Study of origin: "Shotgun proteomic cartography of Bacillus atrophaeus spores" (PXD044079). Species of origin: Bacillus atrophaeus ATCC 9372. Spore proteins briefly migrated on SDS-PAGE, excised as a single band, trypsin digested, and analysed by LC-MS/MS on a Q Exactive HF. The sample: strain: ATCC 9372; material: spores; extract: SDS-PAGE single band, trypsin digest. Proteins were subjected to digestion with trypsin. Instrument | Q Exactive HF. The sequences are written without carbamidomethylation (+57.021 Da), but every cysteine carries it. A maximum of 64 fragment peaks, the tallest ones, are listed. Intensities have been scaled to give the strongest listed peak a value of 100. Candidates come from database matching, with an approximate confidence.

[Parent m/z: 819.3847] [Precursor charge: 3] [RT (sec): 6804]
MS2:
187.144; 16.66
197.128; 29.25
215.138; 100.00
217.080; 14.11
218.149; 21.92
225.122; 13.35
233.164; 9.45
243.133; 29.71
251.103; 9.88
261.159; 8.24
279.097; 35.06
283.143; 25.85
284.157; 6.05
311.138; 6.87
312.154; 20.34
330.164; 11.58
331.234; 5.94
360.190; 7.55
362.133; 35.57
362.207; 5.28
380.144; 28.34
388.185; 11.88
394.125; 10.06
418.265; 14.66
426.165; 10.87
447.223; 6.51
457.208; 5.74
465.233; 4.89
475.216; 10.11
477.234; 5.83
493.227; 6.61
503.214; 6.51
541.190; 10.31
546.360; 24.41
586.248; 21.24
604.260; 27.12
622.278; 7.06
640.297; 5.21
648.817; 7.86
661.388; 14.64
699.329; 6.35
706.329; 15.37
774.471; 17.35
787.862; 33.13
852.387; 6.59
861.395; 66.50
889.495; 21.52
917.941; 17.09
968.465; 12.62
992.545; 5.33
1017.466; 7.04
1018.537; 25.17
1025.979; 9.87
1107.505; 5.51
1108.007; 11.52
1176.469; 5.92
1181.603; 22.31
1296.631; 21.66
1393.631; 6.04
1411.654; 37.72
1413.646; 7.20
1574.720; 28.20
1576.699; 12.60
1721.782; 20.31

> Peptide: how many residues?
20 amino acid residues.

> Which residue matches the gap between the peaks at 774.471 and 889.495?
Observed difference: 115.024. Matching residue: aspartate (D). Residue mass: 115.027.

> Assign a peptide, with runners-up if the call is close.
ELYDTIFYDDYEDLDKSIAK [99%]

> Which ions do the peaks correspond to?
| m/z | ion |
|---|---|
| 215.14 | a2 |
| 217.08 | internal DT |
| 218.15 | y2 |
| 225.12 | b2-H2O |
| 233.16 | internal IF-CO |
| 243.13 | b2 |
| 251.10 | internal YD-CO |
| 261.16 | internal IF |
| 279.10 | internal YD |
| 283.14 | internal FY-CO |
| 311.14 | internal FY |
| 312.15 | internal DTI-H2O |
| 330.16 | internal DTI |
| 331.23 | y3 |
| 362.13 | internal YDT-H2O |
| 362.21 | internal TIF |
| 380.14 | internal YDT |
| 388.19 | b3-H2O |
| 394.13 | internal YDD |
| 418.27 | y4 |
| 426.17 | internal FYD |
| 477.23 | internal DTIF |
| 493.23 | internal LYDT |
| 503.21 | b4-H2O |
| 541.19 | internal FYDD |
| 546.36 | y5 |
| 604.26 | b5-H2O |
| 640.30 | y11-NH3++ |
| 648.82 | y11++ |
| 661.39 | y6 |
| 706.33 | y12++ |
| 774.47 | y7 |
| 787.86 | y13++ |
| 852.39 | y14-H2O++ |
| 861.40 | y14++ |
| 889.50 | y8 |
| 917.94 | y15++ |
| 968.47 | y16++ |
| 1017.47 | y17-NH3++ |
| 1018.54 | y9 |
| 1025.98 | y17++ |
| 1107.51 | y18++ |
| 1108.01 | y18++ isotope |
| 1181.60 | y10 |
| 1296.63 | y11 |
| 1393.63 | y12-H2O |
| 1411.65 | y12 |
| 1574.72 | y13 |
| 1721.78 | y14 |

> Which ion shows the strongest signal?
m/z 215.138 is due to a2, that is, the first 2 residues (EL), charge 1+, minus CO.

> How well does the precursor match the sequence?
The calculated value is m/z 819.3846, and the resulting error is +0.2 ppm.